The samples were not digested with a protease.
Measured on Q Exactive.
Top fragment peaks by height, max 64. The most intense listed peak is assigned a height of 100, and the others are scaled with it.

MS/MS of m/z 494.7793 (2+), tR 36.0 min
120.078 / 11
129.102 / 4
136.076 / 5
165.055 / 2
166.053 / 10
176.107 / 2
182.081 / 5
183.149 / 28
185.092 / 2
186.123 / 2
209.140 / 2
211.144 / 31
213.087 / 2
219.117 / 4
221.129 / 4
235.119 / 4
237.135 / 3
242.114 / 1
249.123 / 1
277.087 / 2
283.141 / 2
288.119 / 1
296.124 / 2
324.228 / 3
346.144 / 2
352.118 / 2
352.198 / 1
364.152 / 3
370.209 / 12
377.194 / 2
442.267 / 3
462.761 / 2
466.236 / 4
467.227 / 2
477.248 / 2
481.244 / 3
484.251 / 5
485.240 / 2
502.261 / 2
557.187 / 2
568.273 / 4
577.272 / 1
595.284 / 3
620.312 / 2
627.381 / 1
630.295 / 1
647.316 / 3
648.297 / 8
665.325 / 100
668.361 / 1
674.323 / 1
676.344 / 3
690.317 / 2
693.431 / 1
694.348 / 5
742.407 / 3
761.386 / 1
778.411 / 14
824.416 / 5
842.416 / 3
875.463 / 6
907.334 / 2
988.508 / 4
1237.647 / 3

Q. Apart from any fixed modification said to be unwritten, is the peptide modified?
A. No, there is none to report.

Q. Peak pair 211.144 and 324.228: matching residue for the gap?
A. The interval measures 113.084 and matches leucine or isoleucine (L/I), residue mass 113.084.

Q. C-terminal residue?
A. That is tyrosine (Y).

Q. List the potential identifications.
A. IPIPSGKNY
ID confidence: 99%

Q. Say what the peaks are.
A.
665.33	y_6
211.14	b_2
183.15	a_2
778.41	y_7
370.21	int(PSGK)
648.30	y_6-NH3
875.46	y_8
484.25	int(PSGKN)
136.08	Y immonium
182.08	y_1
568.27	y_5
647.32	y_6-H2O
324.23	b_3
481.24	y_4
186.12	int(GK)
185.09	int(PS)
296.12	y_2
242.11	int(PSG)
693.43	b_7
761.39	y_7-NH3

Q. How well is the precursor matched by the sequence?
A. Compared with the calculated m/z (494.7767), the error amounts to +5.2 ppm.

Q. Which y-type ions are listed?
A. y1, y2, y4, y5, y6, y7 and y8.

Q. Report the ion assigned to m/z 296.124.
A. The m/z 296.124 peak is y_2, meaning the last 2 residues (NY), charge 1+.